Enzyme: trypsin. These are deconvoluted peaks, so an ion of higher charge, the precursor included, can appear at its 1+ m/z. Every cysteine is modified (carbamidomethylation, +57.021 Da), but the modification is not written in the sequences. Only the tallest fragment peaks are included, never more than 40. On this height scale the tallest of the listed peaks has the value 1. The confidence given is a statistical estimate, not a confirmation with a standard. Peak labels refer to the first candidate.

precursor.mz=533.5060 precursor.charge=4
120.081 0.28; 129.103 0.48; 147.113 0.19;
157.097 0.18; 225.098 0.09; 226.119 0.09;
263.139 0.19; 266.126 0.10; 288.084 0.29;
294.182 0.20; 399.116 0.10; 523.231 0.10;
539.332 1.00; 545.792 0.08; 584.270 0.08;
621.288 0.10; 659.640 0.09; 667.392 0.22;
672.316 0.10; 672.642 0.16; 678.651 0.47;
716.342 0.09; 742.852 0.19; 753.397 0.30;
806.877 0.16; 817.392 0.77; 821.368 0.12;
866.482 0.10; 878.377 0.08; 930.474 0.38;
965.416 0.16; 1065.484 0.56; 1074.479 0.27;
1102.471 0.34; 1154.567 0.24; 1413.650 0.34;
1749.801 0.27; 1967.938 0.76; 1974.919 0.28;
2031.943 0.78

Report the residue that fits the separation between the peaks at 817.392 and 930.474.
A residue mass of 113.084, that of leucine or isoleucine (L/I), matches the observed gap of 113.082.

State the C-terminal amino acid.
It is lysine (K).

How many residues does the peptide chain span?
Peptide length = 20 residues.

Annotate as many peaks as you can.
120.081 is imm F, 129.103 is a(2)+, 147.113 is y(1)+, 157.097 is b(2)+, 225.098 is int SH, 226.119 is int PQ, 266.126 is int QH, 294.182 is y(2)+, 716.342 is y(6)+, 742.852 is y(14)++, 753.397 is y(7)-CH4SO+, 806.877 is y(15)++, 817.392 is y(7)+, 866.482 is y(8)-CH4SO+, 930.474 is y(8)+, 1154.567 is y(10)+, 1413.650 is y(13)+, 1749.801 is y(16)+, 1967.938 is y(19)-CH4SO+, 1974.919 is y(18)+, 2031.943 is y(19)+

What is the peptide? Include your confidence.
VGPQHQAGSDSHLTGM[+15.9949]AFFK
Conf.: 99%
Could also be: none

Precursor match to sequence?
From the calculated m/z, 533.5061, an error of -0.2 ppm follows.

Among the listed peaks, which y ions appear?
y1, y2, y6, y7, y8, y10, y13, y14, y15, y16, y18 and y19.